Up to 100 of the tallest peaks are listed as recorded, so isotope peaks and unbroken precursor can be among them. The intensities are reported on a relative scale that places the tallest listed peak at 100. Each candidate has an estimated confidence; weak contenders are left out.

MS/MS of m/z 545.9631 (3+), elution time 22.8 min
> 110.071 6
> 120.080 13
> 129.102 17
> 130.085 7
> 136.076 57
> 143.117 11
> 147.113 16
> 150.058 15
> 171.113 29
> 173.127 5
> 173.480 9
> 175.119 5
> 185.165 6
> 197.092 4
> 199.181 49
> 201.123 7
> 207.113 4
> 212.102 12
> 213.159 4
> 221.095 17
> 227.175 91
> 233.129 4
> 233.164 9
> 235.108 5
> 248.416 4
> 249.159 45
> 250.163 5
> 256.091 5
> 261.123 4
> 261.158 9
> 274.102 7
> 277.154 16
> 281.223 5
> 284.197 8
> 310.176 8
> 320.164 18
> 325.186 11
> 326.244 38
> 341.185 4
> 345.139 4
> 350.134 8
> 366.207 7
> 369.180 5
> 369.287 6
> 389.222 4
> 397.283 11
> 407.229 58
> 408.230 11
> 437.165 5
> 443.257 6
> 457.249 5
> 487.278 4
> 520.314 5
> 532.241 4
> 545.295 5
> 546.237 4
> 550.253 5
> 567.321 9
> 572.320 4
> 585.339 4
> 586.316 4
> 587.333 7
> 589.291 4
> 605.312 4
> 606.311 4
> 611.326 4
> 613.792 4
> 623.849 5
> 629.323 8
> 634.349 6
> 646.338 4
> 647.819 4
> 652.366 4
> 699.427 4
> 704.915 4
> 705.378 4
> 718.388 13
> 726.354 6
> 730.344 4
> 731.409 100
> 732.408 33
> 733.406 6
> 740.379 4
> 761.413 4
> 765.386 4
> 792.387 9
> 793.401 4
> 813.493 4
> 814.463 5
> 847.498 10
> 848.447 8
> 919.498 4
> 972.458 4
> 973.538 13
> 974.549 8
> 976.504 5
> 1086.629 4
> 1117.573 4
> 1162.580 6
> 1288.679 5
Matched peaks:
- 129.102: y1-H2O
- 130.085: y1-NH3
- 136.076: immonium Y
- 147.113: y1
- 249.159: a2
- 250.163: a2 13C
- 256.091: internal ADS-H2O
- 274.102: internal ADS
- 277.154: b2
- 310.176: y2
- 325.186: internal PNI
- 350.134: internal YAD
- 366.207: y6^2
- 407.229: y3
- 408.230: y3 13C
- 437.165: internal YADS
- 443.257: internal SLK(+114.04)
- 487.278: y7^2
- 520.314: y4
- 532.241: b5-H2O
- 550.253: b5
- 567.321: internal LK(+114.04)PN
- 587.333: y9^2
- 634.349: y5
- 731.409: y6
- 732.408: y6 13C
- 733.406: y6 13C2
- 973.538: y7
- 974.549: y7 13C
- 1086.629: y8
- 1288.679: y10
Putative IDs:
1. IYADSLK(+114.04)PNIPYK, confident
Calculated monoisotopic mass: 1634.8668 Da; Mass error: +0.4 ppm; Intensity explained: 45%; Bonds covered: 11 of 12; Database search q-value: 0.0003; Measured neutral mass: 1634.867 Da; Residues the ladder does not order: I1-Y2

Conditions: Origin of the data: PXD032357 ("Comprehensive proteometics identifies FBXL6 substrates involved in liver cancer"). Organism of origin: Mus musculus. Sample details: material: liver tissue; health: hepatocellular carcinoma. Digestion of the proteins employed trypsin. Measured on Orbitrap Fusion (HCD).